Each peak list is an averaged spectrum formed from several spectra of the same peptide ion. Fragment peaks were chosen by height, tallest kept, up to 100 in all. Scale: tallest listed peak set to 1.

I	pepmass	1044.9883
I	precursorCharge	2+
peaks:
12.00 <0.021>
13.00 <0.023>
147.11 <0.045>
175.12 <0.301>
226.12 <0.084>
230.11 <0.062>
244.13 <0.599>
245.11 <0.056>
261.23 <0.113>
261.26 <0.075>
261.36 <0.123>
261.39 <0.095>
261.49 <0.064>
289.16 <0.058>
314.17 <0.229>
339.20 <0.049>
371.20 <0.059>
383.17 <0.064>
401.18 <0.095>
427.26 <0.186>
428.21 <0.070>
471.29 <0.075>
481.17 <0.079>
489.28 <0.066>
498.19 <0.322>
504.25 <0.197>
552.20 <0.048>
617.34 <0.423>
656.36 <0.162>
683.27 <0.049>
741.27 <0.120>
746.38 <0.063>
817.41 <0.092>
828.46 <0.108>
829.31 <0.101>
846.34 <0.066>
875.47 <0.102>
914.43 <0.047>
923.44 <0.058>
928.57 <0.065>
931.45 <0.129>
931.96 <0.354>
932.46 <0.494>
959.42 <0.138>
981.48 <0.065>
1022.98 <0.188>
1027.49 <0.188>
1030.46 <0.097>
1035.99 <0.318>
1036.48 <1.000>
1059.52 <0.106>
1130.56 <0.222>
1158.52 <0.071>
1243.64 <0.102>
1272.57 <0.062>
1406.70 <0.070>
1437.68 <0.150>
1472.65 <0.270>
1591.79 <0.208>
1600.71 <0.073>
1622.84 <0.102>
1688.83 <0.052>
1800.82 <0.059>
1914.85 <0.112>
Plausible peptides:
* E[Glu->pyro-Glu]DRDANYIAQNAEGATVNR	0.99
Elemental formula: C85H133N29O33; Theoretical neutral mass: 2087.9621 Da
What each peak is: y1 at 175.12; GAT internal at 230.11; y2 at 289.16; y3-NH3 at 371.20; b3 at 383.17; b4-NH3 at 481.17; y4 at 489.28; b4 at 498.19; b5-NH3 at 552.20; y6 at 617.34; b6 at 683.27; y7 at 746.38; y8 at 817.41; b7-NH3 at 829.31; b7 at 846.34; y9-NH3 at 914.43; y17-NH3 2+ at 923.44; y9 at 931.45; y17 2+ at 931.96; y17 2+ isotope at 932.46; b8 at 959.42; b9 at 1030.46; precursor-H2O 2+ at 1035.99; precursor-NH3 2+ at 1036.48; y10 at 1059.52; y11 at 1130.56; b10 at 1158.52; y12 at 1243.64; b11 at 1272.57; y13 at 1406.70; b13 at 1472.65; y15 at 1591.79; b15 at 1600.71; b17 at 1800.82; b18 at 1914.85

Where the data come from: Sample origin: Escherichia coli. MS/MS fragmentation: HCD.